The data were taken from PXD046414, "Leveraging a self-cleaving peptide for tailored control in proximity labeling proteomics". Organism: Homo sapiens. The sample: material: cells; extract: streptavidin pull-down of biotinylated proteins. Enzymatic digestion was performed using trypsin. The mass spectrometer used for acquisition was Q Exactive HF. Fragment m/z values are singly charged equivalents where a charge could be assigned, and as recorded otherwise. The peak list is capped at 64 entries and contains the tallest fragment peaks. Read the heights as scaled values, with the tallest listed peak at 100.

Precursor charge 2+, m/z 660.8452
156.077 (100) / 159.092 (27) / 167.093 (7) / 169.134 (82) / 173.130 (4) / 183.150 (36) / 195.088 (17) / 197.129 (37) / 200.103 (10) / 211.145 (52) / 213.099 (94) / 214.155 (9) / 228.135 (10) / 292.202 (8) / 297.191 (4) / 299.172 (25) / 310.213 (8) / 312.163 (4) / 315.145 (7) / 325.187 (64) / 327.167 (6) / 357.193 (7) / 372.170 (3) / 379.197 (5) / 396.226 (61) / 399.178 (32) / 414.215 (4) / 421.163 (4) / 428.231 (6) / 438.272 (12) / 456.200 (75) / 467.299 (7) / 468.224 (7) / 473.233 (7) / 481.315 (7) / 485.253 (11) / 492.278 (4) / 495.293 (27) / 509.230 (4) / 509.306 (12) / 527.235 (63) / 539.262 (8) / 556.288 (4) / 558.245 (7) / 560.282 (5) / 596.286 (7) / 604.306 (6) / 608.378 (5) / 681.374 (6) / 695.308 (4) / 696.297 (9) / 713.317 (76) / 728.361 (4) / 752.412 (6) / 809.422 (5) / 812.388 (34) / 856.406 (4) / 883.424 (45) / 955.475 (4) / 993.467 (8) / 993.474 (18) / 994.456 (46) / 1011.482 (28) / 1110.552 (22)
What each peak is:
156.08 y1
159.09 imm W
169.13 internal PV-CO
183.15 a2
195.09 y2-H2O
197.13 internal PV
200.10 internal QA
211.15 b2
213.10 y2
228.14 internal VQ
292.20 b3-H2O
299.17 internal VQA
310.21 b3
315.15 internal WAG
325.19 internal PVQ
357.19 internal AVW
372.17 internal AGWG
396.23 internal PVQA
399.18 y3
414.22 internal VWAG
428.23 internal AVWA
438.27 b4
456.20 y4
481.32 a5
485.25 internal QAVW
492.28 b5-NH3
495.29 internal PVQAV
509.31 b5
527.24 y5
604.31 y11^2
608.38 b6
681.37 internal PVQAVW
713.32 y6
812.39 y7
883.42 y8
994.46 y9-NH3
1011.48 y9
1110.55 y10
Candidates: {"IPVQAVWAGWGH": "99%"}
Molecular formula: C64H89N17O14
Calculated mass: 1319.6775 Da
Bonds covered: 11 of 11
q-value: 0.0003
Precursor neutral mass: 1319.676 Da
Specificity: one end was not made by the enzyme